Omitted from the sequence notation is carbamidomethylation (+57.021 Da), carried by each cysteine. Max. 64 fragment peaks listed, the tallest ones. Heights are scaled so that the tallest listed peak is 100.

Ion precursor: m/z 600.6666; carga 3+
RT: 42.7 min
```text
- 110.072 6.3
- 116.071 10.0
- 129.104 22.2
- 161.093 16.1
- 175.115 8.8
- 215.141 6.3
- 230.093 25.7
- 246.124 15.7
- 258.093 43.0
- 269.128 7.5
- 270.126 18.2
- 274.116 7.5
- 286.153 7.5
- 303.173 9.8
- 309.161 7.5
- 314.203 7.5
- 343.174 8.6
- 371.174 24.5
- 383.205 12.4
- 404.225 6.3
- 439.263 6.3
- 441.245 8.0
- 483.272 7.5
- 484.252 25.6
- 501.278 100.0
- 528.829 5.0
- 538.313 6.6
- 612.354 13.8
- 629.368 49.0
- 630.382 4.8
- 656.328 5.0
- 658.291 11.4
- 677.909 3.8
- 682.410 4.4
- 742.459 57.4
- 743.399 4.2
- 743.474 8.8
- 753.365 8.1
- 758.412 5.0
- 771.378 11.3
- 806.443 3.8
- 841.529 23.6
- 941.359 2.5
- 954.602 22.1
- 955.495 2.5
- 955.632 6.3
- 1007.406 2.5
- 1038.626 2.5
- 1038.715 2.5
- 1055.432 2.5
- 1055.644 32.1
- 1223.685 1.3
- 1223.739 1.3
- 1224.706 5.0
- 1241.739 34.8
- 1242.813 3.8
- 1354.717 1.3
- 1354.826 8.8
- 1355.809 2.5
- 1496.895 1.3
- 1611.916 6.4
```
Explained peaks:
m/z 303.173: y2 +QR
m/z 404.225: y3 +T
m/z 501.278: y4 +P
m/z 629.368: y5 +K
m/z 742.459: y6 +I
m/z 841.529: y7 +V
m/z 954.602: y8 +L
m/z 1055.644: y9 +T
m/z 1241.739: y10 +W
m/z 1354.826: y11 +I
m/z 677.909: y11++
m/z 1611.916: y13 +PC
m/z 806.443: y13++
m/z 286.153: y2-NH3
m/z 483.272: y4-H2O
m/z 484.252: y4-NH3
m/z 612.354: y5-NH3
m/z 1038.626: y9-NH3
m/z 1223.739: y10-H2O
m/z 1224.706: y10-NH3
m/z 161.093: a2
m/z 215.141: int. TL
m/z 258.093: int. PC
m/z 371.174: int. PCI
Likeliest peptide: TSPCIWTLVIKPTQR, 0.99
Modified residues: only the fixed ones
Theoretical neutral mass: 1798.9764 Da
Explained intensity: 65%
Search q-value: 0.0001
Species: Oryctolagus cuniculus
Precursor neutral mass: 1798.978 Da

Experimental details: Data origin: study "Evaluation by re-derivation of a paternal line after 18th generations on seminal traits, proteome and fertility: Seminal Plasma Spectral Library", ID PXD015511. Sample from Oryctolagus cuniculus. Sample details: strain: paternal line R; material: seminal plasma; extract: 1D SDS-PAGE gel slices, in-gel trypsin digest. For digestion, trypsin was used. MS/MS acquired on TripleTOF 5600.